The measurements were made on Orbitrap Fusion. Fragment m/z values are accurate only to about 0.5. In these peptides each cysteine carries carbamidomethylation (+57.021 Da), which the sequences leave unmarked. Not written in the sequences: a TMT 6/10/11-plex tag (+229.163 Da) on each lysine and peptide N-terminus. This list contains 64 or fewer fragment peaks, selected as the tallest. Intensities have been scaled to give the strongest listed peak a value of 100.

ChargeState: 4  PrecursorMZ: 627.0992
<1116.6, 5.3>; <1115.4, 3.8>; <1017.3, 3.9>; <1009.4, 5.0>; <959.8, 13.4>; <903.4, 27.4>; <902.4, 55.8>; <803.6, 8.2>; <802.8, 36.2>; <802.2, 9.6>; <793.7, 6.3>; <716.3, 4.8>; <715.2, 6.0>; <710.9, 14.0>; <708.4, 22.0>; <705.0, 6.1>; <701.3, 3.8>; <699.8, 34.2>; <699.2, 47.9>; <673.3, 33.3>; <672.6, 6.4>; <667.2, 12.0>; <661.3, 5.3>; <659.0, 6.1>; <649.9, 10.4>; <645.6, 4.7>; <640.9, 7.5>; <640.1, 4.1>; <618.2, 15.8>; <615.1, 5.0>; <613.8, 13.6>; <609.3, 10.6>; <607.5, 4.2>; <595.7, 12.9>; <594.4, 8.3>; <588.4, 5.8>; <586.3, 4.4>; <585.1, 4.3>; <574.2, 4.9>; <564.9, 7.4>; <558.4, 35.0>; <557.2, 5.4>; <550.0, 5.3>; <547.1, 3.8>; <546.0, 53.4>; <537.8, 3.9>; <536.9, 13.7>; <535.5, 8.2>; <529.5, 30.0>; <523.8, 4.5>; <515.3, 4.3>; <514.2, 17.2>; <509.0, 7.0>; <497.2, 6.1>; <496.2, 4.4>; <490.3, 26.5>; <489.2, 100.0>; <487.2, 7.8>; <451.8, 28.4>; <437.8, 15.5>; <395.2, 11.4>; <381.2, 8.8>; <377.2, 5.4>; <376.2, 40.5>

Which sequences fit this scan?
AIT[+79.9663]PPLPESTVPFSNGVLK (95%)

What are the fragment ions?
489.2: y2 | 902.4: b6 | 546.0: y8^2+ | 699.2: b11-H2O^2+ | 376.2: y1 | 802.8: y13^2+ | 903.4: b6 13C | 490.3: y2 13C | 708.4: b11^2+ | 959.8: b16^2+ or b17-H3PO4^2+ | 595.7: y9^2+ | 395.2: b5^2+ | 649.9: b10-H2O^2+ | 594.4: b4-H3PO4 | 588.4: y3 | 377.2: y1 13C

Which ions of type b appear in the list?
b5, b6 and b11.